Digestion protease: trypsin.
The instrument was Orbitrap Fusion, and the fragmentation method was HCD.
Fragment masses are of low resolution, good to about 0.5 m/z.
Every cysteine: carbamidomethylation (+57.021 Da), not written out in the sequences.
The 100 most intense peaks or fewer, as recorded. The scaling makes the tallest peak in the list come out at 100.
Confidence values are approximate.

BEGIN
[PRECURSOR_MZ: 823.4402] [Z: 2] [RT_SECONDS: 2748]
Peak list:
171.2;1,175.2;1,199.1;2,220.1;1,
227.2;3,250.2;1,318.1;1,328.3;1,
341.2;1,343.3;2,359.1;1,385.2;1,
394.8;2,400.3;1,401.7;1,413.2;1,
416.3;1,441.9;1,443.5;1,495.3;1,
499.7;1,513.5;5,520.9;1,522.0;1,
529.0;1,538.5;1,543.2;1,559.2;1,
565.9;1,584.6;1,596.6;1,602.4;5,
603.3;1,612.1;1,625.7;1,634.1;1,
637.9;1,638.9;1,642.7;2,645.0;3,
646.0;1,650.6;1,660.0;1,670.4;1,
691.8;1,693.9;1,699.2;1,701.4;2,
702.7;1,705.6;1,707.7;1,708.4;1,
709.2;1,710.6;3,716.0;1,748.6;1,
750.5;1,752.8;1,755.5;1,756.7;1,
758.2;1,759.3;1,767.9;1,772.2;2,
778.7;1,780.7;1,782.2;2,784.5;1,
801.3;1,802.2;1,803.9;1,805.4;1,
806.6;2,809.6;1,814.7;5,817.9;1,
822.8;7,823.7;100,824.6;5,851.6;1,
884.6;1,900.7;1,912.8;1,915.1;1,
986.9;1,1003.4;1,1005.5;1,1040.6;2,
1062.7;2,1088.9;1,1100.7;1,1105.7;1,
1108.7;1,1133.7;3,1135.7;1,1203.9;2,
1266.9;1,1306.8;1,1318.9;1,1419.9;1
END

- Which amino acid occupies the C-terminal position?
  Lysine, symbol K.

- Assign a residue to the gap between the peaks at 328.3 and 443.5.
  The residue mass of aspartate (D) is 115.0, which matches the gap of 115.2.

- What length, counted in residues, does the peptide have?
  Length: 14 residues.

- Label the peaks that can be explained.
  416.3 y3, 513.5 y4, 650.6 y5, 707.7 y6, 1040.6 y9, 520.9 y9++, 1203.9 y10, 602.4 y10++, 1318.9 y11, 660.0 y11++, 1419.9 y12, 710.6 y12++, 227.2 b2, 328.3 b3, 443.5 b4, 1133.7 b10, 199.1 a2, 814.7 prec-H2O++

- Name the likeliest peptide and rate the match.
  1) LLTDYGFEGHPLRK - very strong, 99%

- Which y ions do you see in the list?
  y3, y4, y5, y6, y9, y10, y11 and y12.

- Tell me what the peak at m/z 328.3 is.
  m/z 328.3 corresponds to b3, i.e. the first 3 residues (LLT), charge 1+.

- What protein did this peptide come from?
  NADH-quinone oxidoreductase subunit C (nuoC, A9W1N1), residues 152 to 165.

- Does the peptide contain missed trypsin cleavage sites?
  1, C-terminal to R13.